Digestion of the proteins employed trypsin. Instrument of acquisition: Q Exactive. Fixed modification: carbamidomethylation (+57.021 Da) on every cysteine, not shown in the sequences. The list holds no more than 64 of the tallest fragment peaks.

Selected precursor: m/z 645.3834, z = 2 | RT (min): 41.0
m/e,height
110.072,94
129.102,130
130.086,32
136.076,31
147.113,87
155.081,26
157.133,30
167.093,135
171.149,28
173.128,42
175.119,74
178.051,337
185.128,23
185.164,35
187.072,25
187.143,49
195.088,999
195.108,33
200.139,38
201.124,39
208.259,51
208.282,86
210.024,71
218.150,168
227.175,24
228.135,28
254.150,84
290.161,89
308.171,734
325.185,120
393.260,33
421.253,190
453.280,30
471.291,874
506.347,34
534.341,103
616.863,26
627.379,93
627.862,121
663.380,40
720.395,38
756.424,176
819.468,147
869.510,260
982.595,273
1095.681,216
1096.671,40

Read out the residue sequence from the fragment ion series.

With a charge of 2+, the precursor at m/z 645.3834 amounts to 1288.752 Da as a neutral molecule.

y ions: C-terminus first, starting mass water plus a proton (19.018):
y1 147.113: +128.095 = K
y2 218.150: +71.037 = A
y? 471.291: +253.141 = a gap consistent with P + R
y? 627.379: +156.088 = a gap consistent with R, or G + V
y? 756.424: +129.045 = E
y? 869.510: +113.086 = L/I
y? 982.595: +113.085 = L/I
y? 1095.681: +113.086 = L/I
Difference between MH+ and the last y ion: 194.08 = a gap consistent with G + H

Stepping through the b ions from the N-terminus, beginning from a proton (1.007):
b2 195.088: +194.081 = a gap consistent with G + H
b3 308.171: +113.083 = L/I
b4 421.253: +113.082 = L/I
b5 534.341: +113.088 = L/I
b6 663.380: +129.039 = E
b7 720.395: +57.015 = G
b8 819.468: +99.073 = V

So far the sequence reads <194.081>LLLEGV<253.141>AK, with masses in place of the unread parts. L stands for leucine or isoleucine, which have the same mass.

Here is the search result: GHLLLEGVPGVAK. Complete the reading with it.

Gap 194.081 -> GH (194.080)
Gap 253.141 -> PGV (253.143)
Its calculated mass is 1288.750 Da, and the precursor gives 1288.752.

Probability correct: 99%
What each peak is:
* 195.088 = b2
* 471.291 = y5
* 308.171 = b3
* 982.595 = y10
* 869.510 = y9
* 1095.681 = y11
* 421.253 = b4
* 756.424 = y8
* 218.150 = y2
* 819.468 = b8
* 167.093 = a2
* 129.102 = y1-H2O
* 325.185 = int. PGVA
* 534.341 = b5
* 110.072 = imm(H)
* 627.379 = y7
* 290.161 = b3-H2O
* 147.113 = y1
* 254.150 = int. GVP
* 663.380 = b6
* 201.124 = y2-NH3
* 720.395 = b7
* 200.139 = y2-H2O
* 506.347 = a5
* 393.260 = a4
* 130.086 = y1-NH3
* 228.135 = int. GVA
* 155.081 = int. PG
* 616.863 = y12²⁺
* 187.072 = int. EG
* 227.175 = int. LL